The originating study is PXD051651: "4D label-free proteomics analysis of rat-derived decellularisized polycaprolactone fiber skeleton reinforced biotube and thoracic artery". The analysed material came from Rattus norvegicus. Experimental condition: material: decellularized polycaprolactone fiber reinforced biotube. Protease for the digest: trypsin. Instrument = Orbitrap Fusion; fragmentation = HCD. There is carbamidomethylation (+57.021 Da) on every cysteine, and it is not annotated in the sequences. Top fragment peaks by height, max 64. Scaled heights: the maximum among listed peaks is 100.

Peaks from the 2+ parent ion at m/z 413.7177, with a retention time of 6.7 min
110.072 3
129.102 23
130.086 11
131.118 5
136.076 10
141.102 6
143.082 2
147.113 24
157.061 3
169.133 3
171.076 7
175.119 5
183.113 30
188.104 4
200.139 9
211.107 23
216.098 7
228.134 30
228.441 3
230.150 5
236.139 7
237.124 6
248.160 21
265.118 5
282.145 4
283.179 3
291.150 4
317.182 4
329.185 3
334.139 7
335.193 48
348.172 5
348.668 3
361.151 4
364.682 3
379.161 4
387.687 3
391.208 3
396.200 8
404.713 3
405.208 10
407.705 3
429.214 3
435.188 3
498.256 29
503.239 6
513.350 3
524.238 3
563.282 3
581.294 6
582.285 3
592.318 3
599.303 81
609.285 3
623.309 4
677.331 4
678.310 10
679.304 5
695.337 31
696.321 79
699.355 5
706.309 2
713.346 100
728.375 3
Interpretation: LNTYSTK
Certainty: near certain
PTMs: none
Error: -2.9 ppm
Explained intensity: 78%
Backbone bonds with an ion: 6 of 6
Measured neutral mass: 825.421 Da
Peptide ends: one end was not made by the enzyme
Assigned peaks: {"147.113": "y1+", "248.160": "y2+", "335.193": "y3+", "498.256": "y4+", "599.303": "y5+", "713.346": "y6+", "228.134": "b2+", "329.185": "b3+", "129.102": "y1-H2O+", "130.086": "y1-NH3+", "230.150": "y2-H2O+", "317.182": "y3-H2O+", "581.294": "y5-H2O+", "291.150": "y5-H2O++", "695.337": "y6-H2O+", "696.321": "y6-NH3+", "348.172": "y6-H2O++", "348.668": "y6-NH3++", "211.107": "b2-NH3+", "200.139": "a2+", "404.713": "prec-H2O++", "405.208": "prec-NH3++", "188.104": "int NT-CO", "216.098": "int NT", "237.124": "int TY-CO", "265.118": "int TY", "361.151": "int NTY-H2O", "379.161": "int NTY", "136.076": "imm Y"}